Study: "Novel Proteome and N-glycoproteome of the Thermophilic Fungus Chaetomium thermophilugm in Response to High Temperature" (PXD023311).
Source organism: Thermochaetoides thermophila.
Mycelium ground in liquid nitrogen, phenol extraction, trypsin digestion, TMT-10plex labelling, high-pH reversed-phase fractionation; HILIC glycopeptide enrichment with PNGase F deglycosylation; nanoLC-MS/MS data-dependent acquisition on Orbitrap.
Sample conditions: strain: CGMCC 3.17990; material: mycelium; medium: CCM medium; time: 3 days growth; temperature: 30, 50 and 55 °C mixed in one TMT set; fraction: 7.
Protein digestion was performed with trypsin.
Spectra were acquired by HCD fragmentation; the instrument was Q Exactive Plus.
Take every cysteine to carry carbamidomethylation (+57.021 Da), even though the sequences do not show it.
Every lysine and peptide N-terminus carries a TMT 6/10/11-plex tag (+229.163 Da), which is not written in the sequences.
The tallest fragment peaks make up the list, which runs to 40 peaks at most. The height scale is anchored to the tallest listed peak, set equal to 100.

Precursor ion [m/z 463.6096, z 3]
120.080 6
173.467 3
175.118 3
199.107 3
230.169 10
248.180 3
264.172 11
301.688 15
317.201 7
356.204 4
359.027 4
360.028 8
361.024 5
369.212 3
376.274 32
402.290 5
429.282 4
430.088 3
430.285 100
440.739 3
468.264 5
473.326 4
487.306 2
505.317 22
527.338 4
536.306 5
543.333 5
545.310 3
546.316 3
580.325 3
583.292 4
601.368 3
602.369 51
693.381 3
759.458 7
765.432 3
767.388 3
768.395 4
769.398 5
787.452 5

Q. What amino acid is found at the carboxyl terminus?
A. K, that is, lysine.

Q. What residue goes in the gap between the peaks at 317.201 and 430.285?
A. With a residue mass of 113.084, leucine or isoleucine (L/I) matches the gap of 113.084.

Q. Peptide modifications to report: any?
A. No, none.

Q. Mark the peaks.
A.
430.285 b2
602.369 y3
376.274 y1
505.317 y2
301.688 y3^2
230.169 intact tag
317.201 b1
759.458 a5
402.290 a2
787.452 b5
527.338 b3
765.432 y4
487.306 y2-18

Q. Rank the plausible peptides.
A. SLPPYPEK [almost certain, 99%]

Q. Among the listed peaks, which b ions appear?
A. b1, b2, b3 and b5.

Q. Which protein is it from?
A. Inosine/uridine-preferring nucleoside hydrolase domain-containing protein (CTHT_0060110, G0SEY2, Chaetomium thermophilum), residues 249 to 256.

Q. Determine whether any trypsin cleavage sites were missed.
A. It has none.

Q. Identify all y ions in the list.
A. y1, y2, y3 and y4.